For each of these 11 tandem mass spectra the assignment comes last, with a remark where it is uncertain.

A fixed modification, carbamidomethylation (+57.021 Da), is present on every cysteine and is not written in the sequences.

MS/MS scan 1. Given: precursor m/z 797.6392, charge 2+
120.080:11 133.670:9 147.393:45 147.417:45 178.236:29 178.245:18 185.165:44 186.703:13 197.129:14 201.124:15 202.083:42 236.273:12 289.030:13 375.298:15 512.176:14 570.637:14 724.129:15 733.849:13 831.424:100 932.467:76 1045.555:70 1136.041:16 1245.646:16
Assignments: no assignments
Sequence: unidentified

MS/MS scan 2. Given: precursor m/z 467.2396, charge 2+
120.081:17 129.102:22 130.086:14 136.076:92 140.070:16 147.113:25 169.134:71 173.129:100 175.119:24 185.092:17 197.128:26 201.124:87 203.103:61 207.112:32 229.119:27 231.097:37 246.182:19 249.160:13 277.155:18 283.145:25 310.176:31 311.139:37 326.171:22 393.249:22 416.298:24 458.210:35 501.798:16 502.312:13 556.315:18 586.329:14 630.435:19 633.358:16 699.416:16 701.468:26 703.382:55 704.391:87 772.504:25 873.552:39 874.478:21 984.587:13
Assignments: 147.113 (y1), 246.182 (y2), 393.249 (y3), 556.315 (y4), 703.382 (y5), 231.097 (b2), 129.102 (y1-H2O), 130.086 (y1-NH3), 203.103 (a2), 458.210 (internal FYF), 120.081 (F immonium), 136.076 (Y immonium)
Sequence: TEFYFVK [90%]
Mods: none
Formula: C47H64N8O12
Precursor mass error: +0.3 ppm
Bonds covered: 5 of 6
Species: Trichoplusia ni
Order not shown by the fragments: T1-E2

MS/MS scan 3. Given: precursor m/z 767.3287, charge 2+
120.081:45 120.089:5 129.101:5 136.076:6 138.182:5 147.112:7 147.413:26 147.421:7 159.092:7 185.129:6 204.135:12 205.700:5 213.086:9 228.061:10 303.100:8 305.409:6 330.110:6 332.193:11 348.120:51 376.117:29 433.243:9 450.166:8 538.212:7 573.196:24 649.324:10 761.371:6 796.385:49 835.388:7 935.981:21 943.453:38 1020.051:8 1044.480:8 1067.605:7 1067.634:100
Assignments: no assignments
Sequence: unassigned

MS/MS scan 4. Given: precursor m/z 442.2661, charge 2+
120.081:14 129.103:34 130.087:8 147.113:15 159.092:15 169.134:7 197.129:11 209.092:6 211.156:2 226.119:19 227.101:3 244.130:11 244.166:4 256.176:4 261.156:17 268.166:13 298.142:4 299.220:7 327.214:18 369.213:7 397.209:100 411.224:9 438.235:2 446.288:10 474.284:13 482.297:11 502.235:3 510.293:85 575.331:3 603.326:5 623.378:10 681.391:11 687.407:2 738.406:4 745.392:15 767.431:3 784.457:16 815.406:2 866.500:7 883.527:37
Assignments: 147.113 (y1), 244.166 (y4++), 687.407 (y6), 784.457 (y7), 197.129 (b2), 268.166 (b3), 397.209 (b4), 129.103 (y1-H2O), 130.087 (y1-NH3), 767.431 (y7-NH3), 169.134 (a2), 369.213 (a4), 883.527 (precursor), 298.142 (internal PAE), 510.293 (internal PAEVI)
Sequence: VPAEVIQK [55%] or VVPDIVNK [20%]

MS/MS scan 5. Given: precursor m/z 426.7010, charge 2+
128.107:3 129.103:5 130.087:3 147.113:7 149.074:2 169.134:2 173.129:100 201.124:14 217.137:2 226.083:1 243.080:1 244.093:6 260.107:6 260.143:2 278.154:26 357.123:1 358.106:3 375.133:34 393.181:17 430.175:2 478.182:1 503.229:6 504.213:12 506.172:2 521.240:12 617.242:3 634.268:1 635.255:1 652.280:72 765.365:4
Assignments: 147.113 (y1), 278.154 (y2), 393.181 (y3), 521.240 (y4), 652.280 (y5), 765.365 (y6), 201.124 (b2), 129.103 (y1-H2O), 130.087 (y1-NH3), 260.143 (y2-H2O), 503.229 (y4-H2O), 504.213 (y4-NH3), 634.268 (y5-H2O), 635.255 (y5-NH3), 173.129 (a2), 244.093 (internal QD), 260.107 (internal MQ), 375.133 (internal MQD), 506.172 (internal MQDM)
Sequence: SLMQDMK [99%]
Mods: none
Formula: C34H61N9O12S2
Precursor mass error: -0.8 ppm
Bonds covered: 6 of 6
Species: Trichoplusia ni
Order not shown by the fragments: none

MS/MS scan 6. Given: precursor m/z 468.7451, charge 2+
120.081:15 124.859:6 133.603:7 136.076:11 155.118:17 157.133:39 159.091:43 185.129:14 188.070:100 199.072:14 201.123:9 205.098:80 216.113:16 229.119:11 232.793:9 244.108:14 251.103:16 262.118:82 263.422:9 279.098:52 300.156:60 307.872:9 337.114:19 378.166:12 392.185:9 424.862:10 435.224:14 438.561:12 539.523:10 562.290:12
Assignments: 205.098 (y1), 262.118 (y2), 185.129 (b2), 300.156 (b3), 562.290 (b5), 244.108 (y2-H2O), 157.133 (a2), 201.123 (internal LD-CO), 229.119 (internal LD), 251.103 (internal DY-CO), 279.098 (internal DY), 378.166 (internal DYV), 392.185 (internal LDY), 136.076 (Y immonium), 159.091 (W immonium)
Sequence: ALDYVLGW [85%]
Mods: none
Formula: C46H65N9O12
Precursor mass error: +0.4 ppm
Bonds covered: 5 of 7
Order not shown by the fragments: A1-L2, Y4-V5

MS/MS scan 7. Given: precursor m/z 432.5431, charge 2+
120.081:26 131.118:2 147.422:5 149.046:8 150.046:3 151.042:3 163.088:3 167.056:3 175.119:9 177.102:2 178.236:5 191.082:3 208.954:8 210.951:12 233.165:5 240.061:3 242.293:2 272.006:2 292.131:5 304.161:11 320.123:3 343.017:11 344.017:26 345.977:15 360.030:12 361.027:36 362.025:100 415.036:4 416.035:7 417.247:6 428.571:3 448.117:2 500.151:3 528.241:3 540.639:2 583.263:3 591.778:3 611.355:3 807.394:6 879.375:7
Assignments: no assignments
Sequence: not identified

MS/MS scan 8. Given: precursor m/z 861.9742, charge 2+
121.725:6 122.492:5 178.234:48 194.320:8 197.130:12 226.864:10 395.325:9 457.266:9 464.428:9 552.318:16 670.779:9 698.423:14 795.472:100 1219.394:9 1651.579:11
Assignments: 698.423 (y6), 795.472 (y7), 552.318 (internal PPPLF)
Sequence: GDNTSQVLIPPPLFPK [60%]

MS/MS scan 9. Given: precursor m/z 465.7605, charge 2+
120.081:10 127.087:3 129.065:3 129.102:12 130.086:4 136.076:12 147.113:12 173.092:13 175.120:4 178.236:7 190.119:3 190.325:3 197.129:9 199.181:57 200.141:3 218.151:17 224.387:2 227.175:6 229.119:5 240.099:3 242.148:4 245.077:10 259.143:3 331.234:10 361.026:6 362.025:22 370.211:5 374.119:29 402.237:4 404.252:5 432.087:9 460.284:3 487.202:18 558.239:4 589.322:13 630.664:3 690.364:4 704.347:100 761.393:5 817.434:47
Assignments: 147.113 (y1), 218.151 (y2), 331.234 (y3), 460.284 (y4), 589.322 (y5), 704.347 (y6), 817.434 (y7), 227.175 (b2), 129.102 (y1-H2O), 130.086 (y1-NH3), 200.141 (y2-H2O), 199.181 (a2), 229.119 (internal LD), 245.077 (internal DE), 374.119 (internal DEE), 487.202 (internal LDEE)
Sequence: LLDEEIAK [99%]
Mods: none
Formula: C41H71N9O15
Precursor mass error: -0.6 ppm
Bonds covered: 7 of 7
Order not shown by the fragments: none

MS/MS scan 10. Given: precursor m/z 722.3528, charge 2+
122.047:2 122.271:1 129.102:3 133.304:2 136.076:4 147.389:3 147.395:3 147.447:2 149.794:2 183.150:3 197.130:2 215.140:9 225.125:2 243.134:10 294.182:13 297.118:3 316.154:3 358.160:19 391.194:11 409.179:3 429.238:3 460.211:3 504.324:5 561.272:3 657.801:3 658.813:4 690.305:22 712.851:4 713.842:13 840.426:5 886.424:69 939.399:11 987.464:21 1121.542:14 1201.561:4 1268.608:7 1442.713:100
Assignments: no assignments
Sequence: unassigned

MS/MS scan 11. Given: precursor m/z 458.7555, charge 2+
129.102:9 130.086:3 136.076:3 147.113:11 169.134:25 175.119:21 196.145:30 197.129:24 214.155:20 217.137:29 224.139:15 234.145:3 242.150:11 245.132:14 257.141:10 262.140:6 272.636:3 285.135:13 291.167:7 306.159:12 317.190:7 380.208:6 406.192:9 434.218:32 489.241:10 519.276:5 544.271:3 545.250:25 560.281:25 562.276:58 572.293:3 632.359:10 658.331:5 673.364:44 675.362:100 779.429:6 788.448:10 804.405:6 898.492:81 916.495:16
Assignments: 175.119 (y1), 306.159 (y2), 434.218 (y3), 562.276 (y4), 675.362 (y5), 788.448 (y6), 242.150 (b2), 545.250 (y4-NH3), 658.331 (y5-NH3), 224.139 (b2-H2O), 214.155 (a2)
Sequence: QLLQQMR [98%]
Mods: none
Formula: C38H69N13O11S
Precursor mass error: +0.5 ppm
Bonds covered: 6 of 6
Order not shown by the fragments: none

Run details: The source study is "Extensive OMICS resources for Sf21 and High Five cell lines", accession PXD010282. Species in the dataset: Spodoptera frugiperda and Trichoplusia ni. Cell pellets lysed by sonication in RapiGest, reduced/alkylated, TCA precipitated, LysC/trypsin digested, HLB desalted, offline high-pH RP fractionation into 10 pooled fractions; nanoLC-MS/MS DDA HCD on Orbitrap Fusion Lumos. Digestion protease: trypsin. These are deconvoluted peaks, so an ion of higher charge, the precursor included, can appear at its 1+ m/z.